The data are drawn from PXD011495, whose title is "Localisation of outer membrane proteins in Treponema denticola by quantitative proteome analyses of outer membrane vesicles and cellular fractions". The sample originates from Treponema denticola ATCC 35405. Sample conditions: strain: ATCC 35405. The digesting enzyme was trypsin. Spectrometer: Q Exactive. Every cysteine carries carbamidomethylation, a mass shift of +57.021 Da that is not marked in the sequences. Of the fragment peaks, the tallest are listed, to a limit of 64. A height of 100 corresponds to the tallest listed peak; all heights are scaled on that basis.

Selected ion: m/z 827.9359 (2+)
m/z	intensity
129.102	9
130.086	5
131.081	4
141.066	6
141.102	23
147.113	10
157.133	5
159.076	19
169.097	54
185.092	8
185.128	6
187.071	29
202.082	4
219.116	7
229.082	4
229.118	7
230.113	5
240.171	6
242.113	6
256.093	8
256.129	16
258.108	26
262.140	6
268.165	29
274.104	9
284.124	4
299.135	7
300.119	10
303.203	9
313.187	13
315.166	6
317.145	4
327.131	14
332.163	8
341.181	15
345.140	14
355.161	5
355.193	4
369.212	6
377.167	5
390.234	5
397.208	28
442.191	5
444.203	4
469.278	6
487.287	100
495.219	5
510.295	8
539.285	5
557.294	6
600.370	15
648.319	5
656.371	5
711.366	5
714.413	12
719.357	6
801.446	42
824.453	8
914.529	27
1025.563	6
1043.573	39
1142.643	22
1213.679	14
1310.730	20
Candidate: ADASPAVEISNLPSGVK
Certainty: 99%
Modified residues: none
Elemental formula: C71H119N19O26
Theoretical neutral mass: 1653.8574 Da
Error: -0.1 ppm
Explained intensity: 82%
Bonds covered: 14 of 16
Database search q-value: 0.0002
From protein: Lipoprotein, putative (TDE_0015, Q73RS0)
Location: 180-196
Labelled peaks:
* 487.287 = y5
* 169.097 = internal PA
* 801.446 = y8
* 1043.573 = y10
* 268.165 = internal PAV
* 187.071 = b2
* 397.208 = internal PAVE
* 914.529 = y9
* 258.108 = b3
* 141.102 = internal PA-CO
* 1142.643 = y11
* 1310.730 = y13
* 159.076 = a2
* 256.129 = internal ASP
* 341.181 = internal PSGV
* 600.370 = y6
* 1213.679 = y12
* 345.140 = b4
* 327.131 = b4-H2O
* 714.413 = y7
* 147.113 = y1
* 129.102 = y1-H2O
* 274.104 = internal DAS
* 303.203 = y3
* 510.295 = internal PAVEI
* 256.093 = internal DAS-H2O
* 185.092 = internal SP
* 229.118 = internal VE
* 469.278 = y5-H2O
* 315.166 = internal ISN
* 242.113 = internal PSG
* 1025.563 = y10-H2O
* 495.219 = b6-H2O
* 390.234 = y4
* 230.113 = a3
* 130.086 = y1-NH3
* 442.191 = b5
* 202.082 = internal SN
* 317.145 = a4
Likely also present: ALM(ox)VGMVTDAGTIDDK [z=2] - b2 185.128, y2 262.140, b3 332.163, y3 377.167, y6 648.319, y7 719.357